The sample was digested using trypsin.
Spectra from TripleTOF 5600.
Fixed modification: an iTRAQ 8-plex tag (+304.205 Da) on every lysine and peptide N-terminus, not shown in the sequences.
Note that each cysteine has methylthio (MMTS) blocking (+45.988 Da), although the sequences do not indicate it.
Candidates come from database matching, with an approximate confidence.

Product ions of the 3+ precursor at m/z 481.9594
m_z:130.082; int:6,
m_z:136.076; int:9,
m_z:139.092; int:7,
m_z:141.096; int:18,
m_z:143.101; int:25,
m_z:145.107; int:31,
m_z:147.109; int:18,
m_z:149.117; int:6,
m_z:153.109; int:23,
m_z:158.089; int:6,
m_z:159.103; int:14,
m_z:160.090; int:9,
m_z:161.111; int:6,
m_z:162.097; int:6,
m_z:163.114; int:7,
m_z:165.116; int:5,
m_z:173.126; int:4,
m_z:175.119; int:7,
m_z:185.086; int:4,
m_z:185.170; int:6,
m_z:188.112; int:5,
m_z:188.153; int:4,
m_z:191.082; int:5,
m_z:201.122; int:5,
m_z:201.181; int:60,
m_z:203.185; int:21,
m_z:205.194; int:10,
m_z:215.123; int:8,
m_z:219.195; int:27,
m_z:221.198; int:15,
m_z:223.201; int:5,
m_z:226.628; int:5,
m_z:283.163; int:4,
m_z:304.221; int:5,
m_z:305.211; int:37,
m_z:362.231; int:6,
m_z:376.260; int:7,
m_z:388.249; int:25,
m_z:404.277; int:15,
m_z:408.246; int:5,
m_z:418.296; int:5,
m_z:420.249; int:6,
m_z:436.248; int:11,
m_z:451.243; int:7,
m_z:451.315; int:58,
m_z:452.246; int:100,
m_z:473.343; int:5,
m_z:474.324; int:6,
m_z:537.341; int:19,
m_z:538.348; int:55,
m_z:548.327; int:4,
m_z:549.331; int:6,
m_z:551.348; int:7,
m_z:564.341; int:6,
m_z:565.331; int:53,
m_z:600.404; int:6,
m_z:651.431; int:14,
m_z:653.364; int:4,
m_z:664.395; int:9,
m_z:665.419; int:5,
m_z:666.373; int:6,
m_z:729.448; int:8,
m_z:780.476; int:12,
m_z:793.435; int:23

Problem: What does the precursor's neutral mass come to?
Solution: Evaluating 3 × (m/z − 1.00728) gives 1442.856 Da.

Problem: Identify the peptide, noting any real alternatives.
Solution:
#1 M[Oxidation]LVELSK (highly likely, 95%)

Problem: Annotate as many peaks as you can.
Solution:
cleaved tag: 305.211
y1: 451.315
b1: 452.246
a2: 537.341
y2: 538.348
b2: 565.331
b3-CH4SO: 600.404
y3: 651.431
b3: 664.395
y4: 780.476
b4: 793.435

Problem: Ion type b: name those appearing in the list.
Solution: b1, b2, b3 and b4.

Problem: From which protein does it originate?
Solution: T-complex protein 1 subunit delta (CCT4, P50991), residues 90 to 96.